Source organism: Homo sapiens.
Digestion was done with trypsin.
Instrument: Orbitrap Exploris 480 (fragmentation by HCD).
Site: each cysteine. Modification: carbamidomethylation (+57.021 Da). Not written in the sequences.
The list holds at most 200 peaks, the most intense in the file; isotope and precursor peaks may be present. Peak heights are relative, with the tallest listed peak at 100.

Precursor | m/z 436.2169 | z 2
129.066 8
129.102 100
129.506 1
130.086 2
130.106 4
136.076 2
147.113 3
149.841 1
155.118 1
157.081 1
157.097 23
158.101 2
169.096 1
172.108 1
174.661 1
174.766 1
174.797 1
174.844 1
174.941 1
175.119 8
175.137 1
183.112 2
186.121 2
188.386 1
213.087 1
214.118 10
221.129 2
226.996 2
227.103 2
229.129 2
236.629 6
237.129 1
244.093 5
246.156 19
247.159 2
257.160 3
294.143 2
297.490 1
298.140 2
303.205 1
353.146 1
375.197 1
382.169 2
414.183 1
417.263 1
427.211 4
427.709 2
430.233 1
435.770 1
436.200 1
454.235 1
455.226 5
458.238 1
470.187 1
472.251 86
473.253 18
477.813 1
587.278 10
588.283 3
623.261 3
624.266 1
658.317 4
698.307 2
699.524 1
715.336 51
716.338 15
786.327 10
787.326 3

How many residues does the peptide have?
9 residues in total.

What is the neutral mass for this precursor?
Subtract 1.00728 from the m/z and multiply the result by 2: 870.419 Da.

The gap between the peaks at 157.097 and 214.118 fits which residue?
Gap of 57.021 observed, consistent with residue mass 57.021 for glycine (G).

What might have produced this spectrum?
GVGADPEAR, probability 99%

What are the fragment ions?
- 129.07: internal GA
- 129.10: a2
- 130.11: a2 M+1
- 157.10: b2
- 158.10: b2 M+1
- 175.12: y1
- 186.12: a3
- 213.09: internal DP
- 214.12: b3
- 227.10: internal PE
- 229.13: y2-17
- 236.63: y4(2+)
- 237.13: y4(2+) M+1
- 244.09: internal GAD
- 246.16: y2
- 247.16: y2 M+1
- 294.14: y5(2+)
- 298.14: internal PEA
- 375.20: y3
- 382.17: b5-18
- 427.21: precursor-18(2+)
- 427.71: precursor-18(2+) M+1
- 454.24: y4-18
- 455.23: y4-17
- 472.25: y4
- 473.25: y4 M+1
- 587.28: y5
- 588.28: y5 M+1
- 658.32: y6
- 698.31: y7-17
- 715.34: y7
- 716.34: y7 M+1

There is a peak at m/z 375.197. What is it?
Identity of m/z 375.197: y3 - the last 3 residues (EAR), charge 1+.